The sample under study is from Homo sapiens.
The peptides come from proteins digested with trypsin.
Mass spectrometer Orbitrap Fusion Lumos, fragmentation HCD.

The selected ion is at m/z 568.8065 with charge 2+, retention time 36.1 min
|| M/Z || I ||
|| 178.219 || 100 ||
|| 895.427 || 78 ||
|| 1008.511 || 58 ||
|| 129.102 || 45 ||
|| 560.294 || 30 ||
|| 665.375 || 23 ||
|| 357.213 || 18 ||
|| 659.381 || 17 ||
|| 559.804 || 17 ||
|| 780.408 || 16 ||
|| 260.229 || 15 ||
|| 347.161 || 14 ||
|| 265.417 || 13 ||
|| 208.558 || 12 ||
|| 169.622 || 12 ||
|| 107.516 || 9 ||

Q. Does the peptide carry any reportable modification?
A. Yes, specifically a diglycine remnant of ubiquitin on K6.

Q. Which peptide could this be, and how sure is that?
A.
* KLDDTK[+114.0429]FR, 99%

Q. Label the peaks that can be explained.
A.
357.21  b(3)
559.80  p-H2O++
560.29  p-NH3++
665.38  y(4)
895.43  y(6)
1008.51  y(7)

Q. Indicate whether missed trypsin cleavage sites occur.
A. The chain stayed uncut after K1, which makes 1.

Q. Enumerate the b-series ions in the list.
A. b3.

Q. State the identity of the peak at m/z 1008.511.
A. m/z 1008.511 is labelled y(7), which refers to the last 7 residues (LDDTKFR), charge 1+.

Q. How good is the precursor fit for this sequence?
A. Calculation gives m/z 568.8066, hence an error of -0.1 ppm.